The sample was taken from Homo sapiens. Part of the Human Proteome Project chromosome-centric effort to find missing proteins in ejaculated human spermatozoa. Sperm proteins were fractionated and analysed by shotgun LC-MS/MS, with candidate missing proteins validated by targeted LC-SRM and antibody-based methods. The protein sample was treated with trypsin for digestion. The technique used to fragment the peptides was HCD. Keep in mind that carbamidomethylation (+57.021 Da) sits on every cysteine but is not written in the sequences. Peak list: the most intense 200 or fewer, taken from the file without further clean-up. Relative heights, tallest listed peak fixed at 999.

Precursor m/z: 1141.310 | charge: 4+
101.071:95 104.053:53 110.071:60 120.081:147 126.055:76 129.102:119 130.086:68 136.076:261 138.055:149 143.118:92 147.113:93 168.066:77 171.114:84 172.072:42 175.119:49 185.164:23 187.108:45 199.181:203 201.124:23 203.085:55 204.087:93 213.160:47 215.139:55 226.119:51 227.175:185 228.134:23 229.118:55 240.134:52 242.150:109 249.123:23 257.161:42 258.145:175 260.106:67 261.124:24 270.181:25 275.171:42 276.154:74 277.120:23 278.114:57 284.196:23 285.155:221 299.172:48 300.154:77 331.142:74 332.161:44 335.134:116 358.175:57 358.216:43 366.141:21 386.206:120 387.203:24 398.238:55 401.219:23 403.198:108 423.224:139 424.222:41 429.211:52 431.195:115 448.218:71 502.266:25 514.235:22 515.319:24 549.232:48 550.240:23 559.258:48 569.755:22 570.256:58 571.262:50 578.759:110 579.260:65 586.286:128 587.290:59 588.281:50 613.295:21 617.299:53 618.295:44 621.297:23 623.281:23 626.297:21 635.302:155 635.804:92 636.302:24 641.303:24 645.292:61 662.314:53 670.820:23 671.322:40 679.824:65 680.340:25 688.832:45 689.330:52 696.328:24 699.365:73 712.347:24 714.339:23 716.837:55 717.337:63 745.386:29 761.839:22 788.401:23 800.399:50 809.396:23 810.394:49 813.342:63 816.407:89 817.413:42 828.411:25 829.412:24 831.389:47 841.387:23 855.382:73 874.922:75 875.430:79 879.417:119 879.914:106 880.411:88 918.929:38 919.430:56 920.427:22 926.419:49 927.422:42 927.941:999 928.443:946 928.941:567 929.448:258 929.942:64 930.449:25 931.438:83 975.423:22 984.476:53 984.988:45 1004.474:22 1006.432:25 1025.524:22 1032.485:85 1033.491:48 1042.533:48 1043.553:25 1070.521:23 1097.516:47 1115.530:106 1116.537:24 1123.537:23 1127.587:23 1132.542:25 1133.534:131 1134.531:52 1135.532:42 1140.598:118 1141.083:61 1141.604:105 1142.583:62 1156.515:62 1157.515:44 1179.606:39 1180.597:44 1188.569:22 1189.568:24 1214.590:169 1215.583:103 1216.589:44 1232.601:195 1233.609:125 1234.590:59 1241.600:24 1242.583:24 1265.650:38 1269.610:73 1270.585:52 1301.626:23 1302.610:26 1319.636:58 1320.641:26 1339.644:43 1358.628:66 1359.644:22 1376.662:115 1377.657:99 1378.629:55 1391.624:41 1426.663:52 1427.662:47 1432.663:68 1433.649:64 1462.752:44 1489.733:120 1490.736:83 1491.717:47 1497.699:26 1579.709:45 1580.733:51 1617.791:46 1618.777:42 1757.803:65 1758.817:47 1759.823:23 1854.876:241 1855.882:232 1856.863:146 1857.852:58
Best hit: LIMYSAHDTTVSGLQMALDVYNGLLPPYASCHLTELYFEK selected as M+1 0.75 or LIMYSAHDTTVSGLQMALDVYN(+0.98)GLLPPYASCHLTELYFEK 0.15
The 1 Da shift has two readings: isotope or deamidation.
Protein: Prostatic acid phosphatase (ACP3, P15309)
Position in protein: 283-322
Species: Homo sapiens
Precursor neutral mass: 4561.211 Da (M+1 peak)
Peak identities, assuming the first: 927.941 y_15(2+), 928.443 y_15(2+) iso1, 928.941 y_15(2+) iso2, 136.076 Imm-Y, 929.448 y_15(2+) iso3, 1854.876 y_15, 1855.882 y_15 iso1, 285.155 internal NGL, 199.181 a_2, 1232.601 b_11, 227.175 b_2, 258.145 y_2-H2O, 1214.590 b_11-H2O, 120.081 Imm-F, 423.224 y_3, 1133.534 b_10, 586.286 y_4, 1233.609 b_11 iso1, 1489.733 b_14, 386.206 internal SGLQ, 129.102 y_1-H2O, 879.417 y_14(2+), 335.134 internal YNG, 431.195 internal MALD, 1376.662 b_13, 242.150 internal LQ, 1115.530 b_10-H2O, 879.914 y_14(2+) iso1, 1215.583 b_11-H2O iso1, 1377.657 b_13 iso1, 101.071 Imm-Q, 147.113 y_1, 143.118 internal GL-CO, 816.407 b_7, 880.411 y_14(2+) iso2, 1032.485 b_9, 171.114 internal GL, 931.438 b_8, 1490.736 b_14 iso1, 875.430 b_16(2+) iso1, 300.154 internal ALD, 874.922 b_16(2+), 331.142 internal QMA, 276.154 y_2, 699.365 y_5, 448.218 internal YNGL, 130.086 y_1-NH3, 260.106 internal QM, 1358.628 b_13-H2O, 679.824 b_13-H2O(2+), 1757.803 y_14, 110.071 Imm-H, 587.290 y_4 iso1, 1319.636 b_12, 278.114 internal YN, 358.175 internal PPY, 919.430 y_15-NH3(2+), 203.085 internal MA, 215.139 internal LT, 398.238 internal NGLL, 229.118 internal LD, 104.053 Imm-M, 984.476 y_16(2+), 1426.663 y_11, 429.211 internal PPYA, 689.330 b_13(2+) iso1, 1134.531 b_10 iso1, 800.399 b_15-H2O(2+), 810.394 y_6-H2O, 299.172 internal GLQ, 1042.533 y_8, 1033.491 b_9 iso1, 1427.662 y_11 iso1, 1758.817 y_14 iso1, 1617.791 b_15, 187.108 internal VS, 688.832 b_13(2+), 332.161 internal PYA, 1216.589 b_11-H2O iso2, 358.216 b_3, 1339.644 y_10, 1135.532 b_10 iso2, 172.072 internal NG, 817.413 b_7 iso1, 424.222 internal LYF, 1179.606 y_9, 918.929 y_15-H2O(2+), 1320.641 b_12 iso1, 1497.699 y_12, 828.411 y_6, 829.412 y_6 iso1, 261.124 internal PY, 1116.537 b_10-H2O iso1, 201.124 internal TV, 809.396 b_15(2+), 1759.823 y_14 iso2, 284.196 internal GLL, 249.123 internal FE-CO, 277.120 internal FE, 1301.626 b_12-H2O, 1025.524 y_8-NH3